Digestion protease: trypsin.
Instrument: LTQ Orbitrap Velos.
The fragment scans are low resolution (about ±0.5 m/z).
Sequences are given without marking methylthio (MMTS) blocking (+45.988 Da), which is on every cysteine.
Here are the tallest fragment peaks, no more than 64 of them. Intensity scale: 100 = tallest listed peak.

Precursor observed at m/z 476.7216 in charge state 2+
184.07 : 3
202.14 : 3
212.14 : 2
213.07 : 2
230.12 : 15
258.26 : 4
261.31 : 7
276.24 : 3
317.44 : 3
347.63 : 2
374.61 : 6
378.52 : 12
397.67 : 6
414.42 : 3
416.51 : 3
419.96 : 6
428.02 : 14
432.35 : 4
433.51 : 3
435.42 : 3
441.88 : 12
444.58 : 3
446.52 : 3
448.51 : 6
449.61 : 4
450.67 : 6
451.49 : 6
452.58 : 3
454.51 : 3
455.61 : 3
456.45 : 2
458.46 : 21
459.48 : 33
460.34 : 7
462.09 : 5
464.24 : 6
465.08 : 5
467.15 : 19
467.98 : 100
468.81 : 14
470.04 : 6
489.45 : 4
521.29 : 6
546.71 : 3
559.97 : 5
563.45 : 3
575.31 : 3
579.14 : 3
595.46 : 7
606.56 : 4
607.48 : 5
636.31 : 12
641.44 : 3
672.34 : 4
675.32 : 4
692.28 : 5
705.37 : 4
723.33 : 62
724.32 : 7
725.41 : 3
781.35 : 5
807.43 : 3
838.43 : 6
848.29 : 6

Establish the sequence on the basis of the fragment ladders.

For the precursor at m/z 476.7216 in charge state 2+, the neutral mass is 951.429 Da.

y ladder, starting at 19.018 for water plus a proton, read from the C-terminus:
y ion 521.29: +502.27 = an unassigned stretch
y ion 636.31: +115.02 = D
y ion 723.33: +87.02 = S
y ion 838.43: +115.10 = D
Delta mass, final y ion to intact peptide (MH+): 114.01 = N

b ions, from the N-terminus, starting at a proton (1.007):
b2 230.12: +229.11 = a gap that could be D + N, or K/Q + T
b ion 579.14: +349.02 = a gap that could be W + Y
b ion 692.28: +113.14 = L/I
End of the b ladder to MH+ - H2O: 242.15 = a gap that could be E + L/I, or K/Q + N

Given the precursor mass, the b ion at 579.14 and the y ion at 521.29 break bonds that are 146.99 apart: F

Partial sequence: NDSDFL(242.15 Da). Mass does not tell L from I, so L stands for either.

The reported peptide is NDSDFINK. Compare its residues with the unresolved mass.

NK accounts for the 242.15 gap (calc. 242.138).
Peptide mass: 951.430 Da (calculated).

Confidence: 99%
Ions assigned: 521.29 y4 | 636.31 y5 | 723.33 y6 | 838.43 y7 | 230.12 b2 | 579.14 b5 | 692.28 b6 | 705.37 y6-H2O | 212.14 b2-H2O | 675.32 b6-NH3 | 202.14 a2 | 467.98 p-H2O++ | 724.32 y6 isotope